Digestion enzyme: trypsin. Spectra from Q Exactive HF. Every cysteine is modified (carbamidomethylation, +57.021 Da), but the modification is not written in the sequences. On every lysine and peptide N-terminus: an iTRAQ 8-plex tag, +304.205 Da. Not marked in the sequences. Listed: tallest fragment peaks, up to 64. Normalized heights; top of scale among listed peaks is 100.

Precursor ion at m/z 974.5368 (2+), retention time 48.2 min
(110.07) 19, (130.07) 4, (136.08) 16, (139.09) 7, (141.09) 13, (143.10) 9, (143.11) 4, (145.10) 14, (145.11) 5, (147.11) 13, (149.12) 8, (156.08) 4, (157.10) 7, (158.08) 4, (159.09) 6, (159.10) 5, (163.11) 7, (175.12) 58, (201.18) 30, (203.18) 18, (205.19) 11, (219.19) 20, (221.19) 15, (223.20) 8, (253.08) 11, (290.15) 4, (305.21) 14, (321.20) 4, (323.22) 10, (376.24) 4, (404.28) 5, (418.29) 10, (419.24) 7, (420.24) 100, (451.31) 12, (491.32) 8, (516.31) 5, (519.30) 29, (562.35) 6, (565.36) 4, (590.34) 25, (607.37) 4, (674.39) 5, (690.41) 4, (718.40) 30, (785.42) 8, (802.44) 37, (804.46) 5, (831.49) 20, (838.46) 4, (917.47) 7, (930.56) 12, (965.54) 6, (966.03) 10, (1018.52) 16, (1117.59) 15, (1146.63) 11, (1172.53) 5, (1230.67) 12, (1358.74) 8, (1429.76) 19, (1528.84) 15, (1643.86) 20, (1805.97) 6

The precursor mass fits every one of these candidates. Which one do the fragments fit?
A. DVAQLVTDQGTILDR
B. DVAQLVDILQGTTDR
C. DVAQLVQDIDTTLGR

Answer: A
Series b and y, matched ions: 19 for A, 14 for B and 13 for C.

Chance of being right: 0.99
Peak labels:
420.24	b1
175.12	y1
802.44	y7
718.40	b4
519.30	b2
590.34	b3
831.49	b5
1429.76	y13
1018.52	y9
1528.84	y14
1117.59	y10
1230.67	y11
930.56	b6
1146.63	b8
966.03	precursor-NH3 2+
785.42	y7-NH3
491.32	a2
1358.74	y12
917.47	y8
965.54	precursor-H2O 2+
562.35	a3
674.39	y6
516.31	y4
690.41	a4
290.15	y2